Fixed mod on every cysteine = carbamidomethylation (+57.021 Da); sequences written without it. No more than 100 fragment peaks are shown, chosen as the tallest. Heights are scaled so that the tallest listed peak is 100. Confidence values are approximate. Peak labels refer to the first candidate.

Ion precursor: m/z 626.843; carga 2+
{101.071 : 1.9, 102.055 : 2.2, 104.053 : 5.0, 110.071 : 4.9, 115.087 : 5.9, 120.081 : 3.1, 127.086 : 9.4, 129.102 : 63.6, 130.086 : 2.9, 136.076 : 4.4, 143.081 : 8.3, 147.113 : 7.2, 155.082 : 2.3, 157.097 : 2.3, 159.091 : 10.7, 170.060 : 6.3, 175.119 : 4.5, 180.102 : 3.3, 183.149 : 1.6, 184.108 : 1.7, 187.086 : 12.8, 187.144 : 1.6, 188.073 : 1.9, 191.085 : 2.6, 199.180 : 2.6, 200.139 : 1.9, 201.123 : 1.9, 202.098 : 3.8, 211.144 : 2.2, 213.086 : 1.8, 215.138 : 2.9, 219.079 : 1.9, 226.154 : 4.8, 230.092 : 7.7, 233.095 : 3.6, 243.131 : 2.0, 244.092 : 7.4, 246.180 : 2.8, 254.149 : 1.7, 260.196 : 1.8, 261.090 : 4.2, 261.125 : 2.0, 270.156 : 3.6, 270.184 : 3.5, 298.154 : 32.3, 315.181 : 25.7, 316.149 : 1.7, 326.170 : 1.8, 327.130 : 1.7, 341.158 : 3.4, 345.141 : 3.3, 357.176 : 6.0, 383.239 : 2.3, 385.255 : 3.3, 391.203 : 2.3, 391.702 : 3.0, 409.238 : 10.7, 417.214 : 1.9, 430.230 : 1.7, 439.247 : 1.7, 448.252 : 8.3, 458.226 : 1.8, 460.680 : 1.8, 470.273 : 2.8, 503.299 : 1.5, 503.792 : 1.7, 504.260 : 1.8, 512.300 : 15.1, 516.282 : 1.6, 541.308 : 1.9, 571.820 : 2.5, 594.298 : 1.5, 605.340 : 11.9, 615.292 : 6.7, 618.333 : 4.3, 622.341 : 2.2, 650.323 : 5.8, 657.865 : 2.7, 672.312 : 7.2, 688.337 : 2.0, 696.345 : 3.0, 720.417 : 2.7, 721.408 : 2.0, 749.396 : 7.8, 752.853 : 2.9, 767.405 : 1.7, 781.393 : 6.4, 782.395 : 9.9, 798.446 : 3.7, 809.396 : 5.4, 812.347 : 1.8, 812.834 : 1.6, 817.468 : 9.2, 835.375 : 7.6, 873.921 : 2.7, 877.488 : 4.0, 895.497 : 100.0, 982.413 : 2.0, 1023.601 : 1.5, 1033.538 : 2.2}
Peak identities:
110.071,imm. H
129.102,y1-H2O
130.086,y1-NH3
147.113,y1
159.091,imm. W
202.098,a1
230.092,b1
246.180,y2
341.158,b2-NH3
383.239,y3
439.247,y9-H2O++
448.252,y9++
470.273,y4
503.299,y10-H2O++
503.792,y10-NH3++
504.260,b9++
512.300,y10++
541.308,y5
618.333,p-NH3++
798.446,y8
877.488,y9-H2O
895.497,y9
1023.601,y10
Match: [+43.0058]-WKPGSLASHVK
Confidence: 0.99
Runners-up: none
Modified residues: carbamylation on the N-terminus | Measured neutral mass: 1251.671 Da | Residues whose order the peaks leave open: G4-L6
Looks chimeric with: GVLM[+15.9949]YGPPGCGK (2+), giving b2 157.097, b4 417.214, y6 615.292, y7 672.312, y8 835.375, y9 982.413

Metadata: Species: Homo sapiens. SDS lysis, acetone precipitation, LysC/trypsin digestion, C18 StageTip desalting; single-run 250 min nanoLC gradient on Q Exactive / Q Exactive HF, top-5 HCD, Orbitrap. Conditions of this sample: material: cell line; strain: 59M. Proteins were digested with trypsin. Fragmentation: HCD.